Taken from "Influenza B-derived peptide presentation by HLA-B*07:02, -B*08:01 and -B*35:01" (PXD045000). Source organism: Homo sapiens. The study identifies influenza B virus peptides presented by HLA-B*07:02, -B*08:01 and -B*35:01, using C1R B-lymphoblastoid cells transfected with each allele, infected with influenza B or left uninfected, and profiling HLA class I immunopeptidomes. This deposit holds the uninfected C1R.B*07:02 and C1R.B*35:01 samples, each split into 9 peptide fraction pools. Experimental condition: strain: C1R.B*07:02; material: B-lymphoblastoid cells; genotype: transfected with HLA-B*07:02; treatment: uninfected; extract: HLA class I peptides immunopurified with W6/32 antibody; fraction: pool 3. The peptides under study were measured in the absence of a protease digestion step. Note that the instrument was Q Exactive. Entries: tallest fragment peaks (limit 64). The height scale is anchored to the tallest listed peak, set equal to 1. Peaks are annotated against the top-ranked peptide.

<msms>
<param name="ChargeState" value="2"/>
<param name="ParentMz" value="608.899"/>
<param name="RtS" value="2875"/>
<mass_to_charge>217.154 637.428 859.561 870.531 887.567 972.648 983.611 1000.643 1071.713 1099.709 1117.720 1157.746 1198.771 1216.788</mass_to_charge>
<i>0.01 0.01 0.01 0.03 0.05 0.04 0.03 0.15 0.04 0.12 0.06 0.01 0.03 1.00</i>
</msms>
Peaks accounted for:
217.154	y2
637.428	y6
1000.643	b9
1099.709	b10
870.531	b8-NH3
983.611	b9-NH3
972.648	a9
1071.713	a10
1216.788	p
Candidate peptides:
* RPRGLPPLLVV, 90%
PTMs: none
Chemical formula: C57H101N17O12
Explained intensity: 89%
Bond coverage: 3 of 10
Species: Homo sapiens